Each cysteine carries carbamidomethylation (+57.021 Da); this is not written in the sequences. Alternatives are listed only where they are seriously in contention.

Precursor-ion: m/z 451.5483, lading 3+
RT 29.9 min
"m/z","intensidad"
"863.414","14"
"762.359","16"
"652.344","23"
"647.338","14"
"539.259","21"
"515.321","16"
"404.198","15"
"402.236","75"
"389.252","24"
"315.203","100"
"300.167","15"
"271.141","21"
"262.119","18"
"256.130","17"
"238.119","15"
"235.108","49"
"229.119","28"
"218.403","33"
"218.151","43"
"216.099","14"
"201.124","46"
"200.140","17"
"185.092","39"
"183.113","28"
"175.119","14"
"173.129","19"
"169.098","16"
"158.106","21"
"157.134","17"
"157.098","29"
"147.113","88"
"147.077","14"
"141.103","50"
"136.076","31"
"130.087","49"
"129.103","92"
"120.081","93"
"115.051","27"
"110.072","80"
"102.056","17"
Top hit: LDFNTDEEK(+114.04)K
Match confidence: almost certain, 99%
Modifications: a diglycine remnant of ubiquitin on K9
Molecular formula: C57H89N15O23
Mass error: -1.8 ppm
Explained intensity: 35%
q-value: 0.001
Organism: Homo sapiens
Neutral mass: 1351.623 Da
Annotated peaks: 147.113 y1, 389.252 y2, 647.338 y4, 762.359 y5, 863.414 y6, 229.119 b2, 129.103 y1-18, 130.087 y1-17, 201.124 a2, 102.056 immonium E, 120.081 immonium F

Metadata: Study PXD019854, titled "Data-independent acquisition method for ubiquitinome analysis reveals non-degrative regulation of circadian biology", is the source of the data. The biological material was derived from Homo sapiens. The sample: strain: U2OS; material: cells; treatment: MG132 (proteasome inhibitor); dose: 10 µM; time: 4 h; medium: DMEM with 10% fetal bovine serum; extract: diGly (K-ε-GG) antibody enrichment; fraction: pool P1. The peptides result from digestion with trypsin. Instrument used: Q Exactive. Fragmentation used: HCD.